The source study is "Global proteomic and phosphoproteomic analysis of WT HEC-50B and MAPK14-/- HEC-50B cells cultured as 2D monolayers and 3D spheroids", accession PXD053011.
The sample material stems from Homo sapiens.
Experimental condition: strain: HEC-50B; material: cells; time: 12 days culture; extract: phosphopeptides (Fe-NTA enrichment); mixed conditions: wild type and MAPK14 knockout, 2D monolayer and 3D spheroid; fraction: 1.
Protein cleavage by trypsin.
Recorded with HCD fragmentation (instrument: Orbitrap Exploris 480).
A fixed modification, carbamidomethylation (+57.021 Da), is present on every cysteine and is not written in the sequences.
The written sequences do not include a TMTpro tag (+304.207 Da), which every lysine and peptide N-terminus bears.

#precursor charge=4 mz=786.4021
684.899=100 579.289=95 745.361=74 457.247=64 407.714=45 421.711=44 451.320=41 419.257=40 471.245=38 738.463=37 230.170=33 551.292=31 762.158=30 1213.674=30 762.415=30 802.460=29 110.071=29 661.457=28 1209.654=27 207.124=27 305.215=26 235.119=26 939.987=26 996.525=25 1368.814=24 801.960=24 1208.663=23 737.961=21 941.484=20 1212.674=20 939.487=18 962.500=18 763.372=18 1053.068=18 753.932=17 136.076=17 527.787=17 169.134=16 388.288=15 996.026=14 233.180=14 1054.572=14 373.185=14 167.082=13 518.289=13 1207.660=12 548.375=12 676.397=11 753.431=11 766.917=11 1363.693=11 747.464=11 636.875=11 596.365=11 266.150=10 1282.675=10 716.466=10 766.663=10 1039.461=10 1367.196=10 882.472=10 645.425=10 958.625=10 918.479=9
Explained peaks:
m/z 451.320: y1 +K
m/z 684.899: y6++
m/z 753.431: y7++ +H
m/z 801.960: y8++ +P
m/z 939.487: y10++ +DC
m/z 996.026: y11++ +I
m/z 419.257: b1 +N
m/z 579.289: b2 +C
m/z 1039.461: b6
m/z 745.361: b4-H3PO4
m/z 941.484: b6-H3PO4
m/z 1054.572: b7-H3PO4
m/z 551.292: a2
m/z 918.479: internal-PNCNK
m/z 110.071: imm H
m/z 305.215: tag ion
m/z 753.932: y7++ 13C
m/z 802.460: y8++ 13C
m/z 939.987: y10++ 13C
m/z 996.525: y11++ 13C
Rank 1: NCPS(ph)PVLIDCPHPNCNKK
Certainty: very strong
Modified residues: phosphorylation on S4 | Chemical formula: C113[13C]21H220N31[15N]6O40PS3 | Error: +1.5 ppm | Intensity explained: 42% | Bonds covered: 9 of 17 | Species: Homo sapiens | Precursor neutral mass: 3141.579 Da | Order not shown by the fragments: P3-V6, D9-C10, P13-K17